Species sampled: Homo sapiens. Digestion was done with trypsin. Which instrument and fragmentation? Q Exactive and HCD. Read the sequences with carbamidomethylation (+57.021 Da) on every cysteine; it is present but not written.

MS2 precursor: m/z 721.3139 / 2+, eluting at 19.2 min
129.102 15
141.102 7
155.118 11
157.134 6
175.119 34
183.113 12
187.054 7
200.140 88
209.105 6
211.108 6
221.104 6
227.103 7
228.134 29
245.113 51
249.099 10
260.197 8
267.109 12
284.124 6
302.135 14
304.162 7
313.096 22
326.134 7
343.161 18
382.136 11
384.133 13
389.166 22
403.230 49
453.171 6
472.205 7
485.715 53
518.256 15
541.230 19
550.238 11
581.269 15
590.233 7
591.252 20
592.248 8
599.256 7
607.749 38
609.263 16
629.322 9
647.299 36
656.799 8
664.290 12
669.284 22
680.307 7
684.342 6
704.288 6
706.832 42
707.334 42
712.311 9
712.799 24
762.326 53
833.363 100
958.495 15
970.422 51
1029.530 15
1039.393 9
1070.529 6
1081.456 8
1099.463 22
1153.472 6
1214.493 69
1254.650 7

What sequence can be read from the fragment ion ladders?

The precursor has m/z 721.3139 and charge 2+, which gives a neutral mass of 1440.613 Da.

y series, read from the C-terminus, beginning at water plus a proton (19.018):
y1 175.119: +156.101 = R
y2 304.162: +129.043 = E
y3 403.230: +99.068 = V
y4 518.256: +115.026 = D
y5 647.299: +129.043 = E
y6 762.326: +115.027 = a mass that would fit D
y7 833.363: +71.037 = A
y8 970.422: +137.059 = H
y9 1099.463: +129.041 = E
y10 1214.493: +115.030 = D
Delta mass, final y ion to intact peptide (MH+): 227.13 = a gap that fits A + R, or L/I + N, or Q + V (order open)

b fragments, read from the N-terminus, starting with one proton (1.007):
b2 228.134: +227.127 = a gap that fits A + R, or L/I + N, or Q + V (order open)
b3 343.161: +115.027 = D
b4 472.205: +129.044 = E
b5 609.263: +137.058 = H
b? 1039.393: +430.130 = an unassigned stretch
Remaining mass between the last b ion and MH+ - H2O: 384.22 = an unassigned stretch

So far the sequence reads [gap 227.127]DEHA[gap 115.027]EDVER, with masses in place of the unread parts.

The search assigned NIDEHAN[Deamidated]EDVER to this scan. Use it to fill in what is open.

Gap 227.127 -> NI (227.127)
Gap 115.027 -> N[Deamidated] (115.027)
Total: 1440.612 Da calculated, 1440.613 Da from the precursor.

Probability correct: 99%
Ions assigned:
y1	175.119
y2	304.162
y3	403.230
y4	518.256
y5	647.299
y6	762.326
y7	833.363
y8	970.422
y8 2+	485.715
y9	1099.463
y9 2+	550.238
y10	1214.493
y10 2+	607.749
y11 2+	664.290
b2	228.134
b3	343.161
b4	472.205
b5	609.263
b9	1039.393
y9-H2O	1081.456
y9-H2O 2+	541.230
b2-NH3	211.108
b3-NH3	326.134
b5-H2O	591.252
b7-H2O 2+	389.166
a2	200.140
a5	581.269
prec-H2O 2+	712.311
prec-NH3 2+	712.799
int. HA	209.105
int. EH-H2O	249.099
int. EH	267.109
int. DEH	382.136
int. DEHA	453.171